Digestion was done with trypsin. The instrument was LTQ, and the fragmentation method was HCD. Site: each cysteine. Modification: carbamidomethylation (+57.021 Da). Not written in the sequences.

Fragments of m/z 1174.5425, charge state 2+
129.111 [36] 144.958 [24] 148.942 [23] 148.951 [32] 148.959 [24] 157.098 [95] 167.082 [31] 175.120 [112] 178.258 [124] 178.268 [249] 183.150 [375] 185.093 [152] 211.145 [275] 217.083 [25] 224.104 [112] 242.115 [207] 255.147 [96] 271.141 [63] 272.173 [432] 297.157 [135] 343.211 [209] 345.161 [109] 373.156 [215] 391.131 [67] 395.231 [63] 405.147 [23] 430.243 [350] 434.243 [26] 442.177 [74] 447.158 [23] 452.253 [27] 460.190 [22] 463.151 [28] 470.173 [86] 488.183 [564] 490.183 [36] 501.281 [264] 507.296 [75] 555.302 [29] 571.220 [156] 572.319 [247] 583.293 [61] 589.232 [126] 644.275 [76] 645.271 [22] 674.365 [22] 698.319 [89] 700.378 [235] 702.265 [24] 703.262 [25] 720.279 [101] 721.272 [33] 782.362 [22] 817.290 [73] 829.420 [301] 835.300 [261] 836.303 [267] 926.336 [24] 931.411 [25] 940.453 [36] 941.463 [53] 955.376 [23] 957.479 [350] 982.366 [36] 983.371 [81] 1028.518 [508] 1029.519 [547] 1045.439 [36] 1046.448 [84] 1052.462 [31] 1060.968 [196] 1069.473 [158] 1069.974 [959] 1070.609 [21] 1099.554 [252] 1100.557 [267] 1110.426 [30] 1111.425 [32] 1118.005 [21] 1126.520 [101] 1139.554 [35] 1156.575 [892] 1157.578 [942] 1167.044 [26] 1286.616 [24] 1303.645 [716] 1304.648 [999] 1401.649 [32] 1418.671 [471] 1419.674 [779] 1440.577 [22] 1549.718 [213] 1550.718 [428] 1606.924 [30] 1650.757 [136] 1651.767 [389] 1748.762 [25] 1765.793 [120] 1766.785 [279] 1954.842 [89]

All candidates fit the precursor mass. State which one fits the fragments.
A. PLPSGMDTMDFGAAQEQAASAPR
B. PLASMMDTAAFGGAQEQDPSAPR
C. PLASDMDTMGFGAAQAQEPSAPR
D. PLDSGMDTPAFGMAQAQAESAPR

Candidate A. Count of matched b and y ions: 24 for A, 6 for B, 6 for C and 9 for D.

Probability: 98%
Identified fragments: 157.10 = int. PS-CO | 167.08 = int. PS-H2O | 175.12 = y1 | 183.15 = a2 | 185.09 = int. PS | 211.15 = b2 | 217.08 = int. DT | 224.10 = int. PSG-H2O | 242.12 = int. PSG | 255.15 = y2-NH3 | 271.14 = int. AAQ | 272.17 = y2 | 343.21 = y3 | 373.16 = int. PSGM | 391.13 = int. SGMD | 395.23 = b4 | 405.15 = int. GMDT | 430.24 = y4 | 434.24 = b5-H2O | 452.25 = b5 | 463.15 = int. DTMD | 488.18 = int. PSGMD | 501.28 = y5 | 555.30 = a6 | 572.32 = y6 | 583.29 = b6 | 589.23 = int. PSGMDT | 698.32 = b7 | 700.38 = y7 | 829.42 = y8 | 940.45 = y9-NH3 | 957.48 = y9 | 1028.52 = y10 | 1029.52 = y10 iso1 | 1045.44 = b10 | 1060.97 = y21-NH3++ | 1069.47 = y21++ | 1099.55 = y11 | 1100.56 = y11 iso1 | 1139.55 = y12-NH3 | 1156.58 = y12 | 1157.58 = y12 iso1 | 1286.62 = y13-NH3 | 1303.65 = y13 | 1304.65 = y13 iso1 | 1401.65 = y14-NH3 | 1418.67 = y14 | 1419.67 = y14 iso1 | 1549.72 = y15 | 1650.76 = y16 | 1748.76 = y17-NH3 | 1765.79 = y17